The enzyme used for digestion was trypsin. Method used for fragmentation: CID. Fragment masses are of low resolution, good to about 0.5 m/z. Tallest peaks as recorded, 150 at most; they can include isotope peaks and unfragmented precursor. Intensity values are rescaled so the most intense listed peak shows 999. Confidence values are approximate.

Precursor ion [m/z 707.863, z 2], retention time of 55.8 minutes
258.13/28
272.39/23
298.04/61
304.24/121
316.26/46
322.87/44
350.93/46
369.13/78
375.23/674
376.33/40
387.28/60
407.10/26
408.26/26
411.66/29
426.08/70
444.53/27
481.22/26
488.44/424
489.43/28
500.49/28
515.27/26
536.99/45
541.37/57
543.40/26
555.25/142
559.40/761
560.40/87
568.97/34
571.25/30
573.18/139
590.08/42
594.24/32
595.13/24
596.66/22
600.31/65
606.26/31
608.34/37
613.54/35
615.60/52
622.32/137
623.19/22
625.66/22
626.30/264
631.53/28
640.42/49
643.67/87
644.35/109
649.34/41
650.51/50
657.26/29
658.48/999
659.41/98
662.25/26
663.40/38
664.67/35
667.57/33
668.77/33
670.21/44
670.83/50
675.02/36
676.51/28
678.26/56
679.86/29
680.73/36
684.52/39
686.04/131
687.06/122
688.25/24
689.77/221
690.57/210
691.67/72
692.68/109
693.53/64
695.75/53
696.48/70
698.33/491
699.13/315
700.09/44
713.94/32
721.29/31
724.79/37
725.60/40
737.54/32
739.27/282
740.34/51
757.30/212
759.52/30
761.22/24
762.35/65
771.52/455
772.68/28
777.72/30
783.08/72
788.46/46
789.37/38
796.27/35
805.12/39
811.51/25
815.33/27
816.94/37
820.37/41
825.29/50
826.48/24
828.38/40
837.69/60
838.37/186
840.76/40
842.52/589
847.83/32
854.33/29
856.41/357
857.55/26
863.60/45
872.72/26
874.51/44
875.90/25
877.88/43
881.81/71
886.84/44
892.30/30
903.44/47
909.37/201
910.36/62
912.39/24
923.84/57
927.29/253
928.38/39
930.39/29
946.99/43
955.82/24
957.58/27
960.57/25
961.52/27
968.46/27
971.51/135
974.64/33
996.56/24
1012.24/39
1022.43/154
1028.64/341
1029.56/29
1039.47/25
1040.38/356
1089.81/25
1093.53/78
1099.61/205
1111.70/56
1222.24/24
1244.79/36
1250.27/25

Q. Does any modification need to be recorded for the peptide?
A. No.

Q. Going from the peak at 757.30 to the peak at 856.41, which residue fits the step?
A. The two peaks differ by 99.11; this matches valine (V), residue mass 99.07.

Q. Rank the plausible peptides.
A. EGEAGEAIVAIAER, 99%

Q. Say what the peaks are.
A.
304.24 y2
375.23 y3
488.44 y4
559.40 y5
658.48 y6
771.52 y7
842.52 y8
971.51 y9
1028.64 y10
1099.61 y11
643.67 y13^2
573.18 b6
644.35 b7
757.30 b8
856.41 b9
640.42 y6-H2O
369.13 b4-H2O
555.25 b6-H2O
626.30 b7-H2O
739.27 b8-H2O
838.37 b9-H2O
909.37 b10-H2O
1022.43 b11-H2O
1093.53 b12-H2O
376.33 y3+i
489.43 y4+i
560.40 y5+i
659.41 y6+i
740.34 b8-H2O+i
772.68 y7+i
857.55 b9+i
910.36 b10-H2O+i
1029.56 y10+i

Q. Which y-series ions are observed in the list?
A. y2, y3, y4, y5, y6, y7, y8, y9, y10, y11 and y13.

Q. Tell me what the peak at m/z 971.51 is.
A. The ion observed at m/z 971.51 is y9. It represents the last 9 residues (EAIVAIAER), charge 1+.

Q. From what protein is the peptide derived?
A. UspA domain-containing protein (A0A8W8MRT0), residues 91 to 104.

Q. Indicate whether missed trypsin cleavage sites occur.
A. Zero.